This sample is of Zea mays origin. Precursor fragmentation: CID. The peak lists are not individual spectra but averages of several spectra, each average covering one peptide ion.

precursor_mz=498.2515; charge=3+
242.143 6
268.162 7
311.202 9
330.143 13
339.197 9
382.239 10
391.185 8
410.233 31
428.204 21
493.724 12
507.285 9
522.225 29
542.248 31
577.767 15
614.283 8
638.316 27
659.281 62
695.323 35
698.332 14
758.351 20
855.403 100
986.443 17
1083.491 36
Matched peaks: 391.185 = y3, 522.225 = y4, 659.281 = y5, 330.143 = y5 2+, 758.351 = y6, 855.403 = y7, 428.204 = y7 2+, 986.443 = y8, 493.724 = y8 2+, 1083.491 = y9, 542.248 = y9 2+, 577.767 = y10 2+, 698.332 = y13 2+, 268.162 = b3, 339.197 = b4, 410.233 = b5, 507.285 = b6, 638.316 = b7, 311.202 = a4, 382.239 = a5, 242.143 = int GLA
Likeliest peptide: PGLAAPMPVHMESR - 99%
Mods: none; Elemental formula: C64H105N19O18S2; Calculated monoisotopic mass: 1491.7326 Da; Cleavages seen: 10 of 13; Order not shown by the fragments: G2-L3, E12-R14